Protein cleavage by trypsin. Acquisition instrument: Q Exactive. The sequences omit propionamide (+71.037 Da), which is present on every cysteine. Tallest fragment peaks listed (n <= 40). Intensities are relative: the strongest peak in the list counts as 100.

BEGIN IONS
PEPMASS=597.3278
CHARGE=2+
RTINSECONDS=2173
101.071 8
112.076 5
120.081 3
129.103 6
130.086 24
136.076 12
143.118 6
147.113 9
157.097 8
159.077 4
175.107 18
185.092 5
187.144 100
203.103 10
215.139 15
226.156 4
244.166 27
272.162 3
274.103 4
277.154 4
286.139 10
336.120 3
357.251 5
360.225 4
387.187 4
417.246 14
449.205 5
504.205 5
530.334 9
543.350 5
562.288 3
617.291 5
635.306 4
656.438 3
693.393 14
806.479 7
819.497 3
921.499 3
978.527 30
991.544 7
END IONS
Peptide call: TTGDYLSVIPK
Match probability: 99%
Calculated monoisotopic mass: 1192.6340 Da
Matched intensity: 36%
Bond coverage: 7 of 10
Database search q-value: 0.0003
Precursor neutral mass: 1192.641 Da
Fragment ions: 129.103 is y1-H2O | 130.086 is y1-NH3 | 136.076 is immonium Y | 147.113 is y1 | 175.107 is a2 | 185.092 is b2-H2O | 203.103 is b2 | 226.156 is y2-H2O | 244.166 is y2 | 274.103 is internal TGD | 336.120 is internal GDY | 357.251 is y3 | 449.205 is internal GDYL | 543.350 is y5 | 656.438 is y6 | 819.497 is y7 | 991.544 is y9
Further peaks fit a co-eluting peptide: TLGDIYLGNVK (2+), giving 215.139 is b2 | 272.162 is b3 | 360.225 is y3 | 387.187 is b4 | 417.246 is y4 | 530.334 is y5 | 693.393 is y6 | 806.479 is y7 | 921.499 is y8 | 978.527 is y9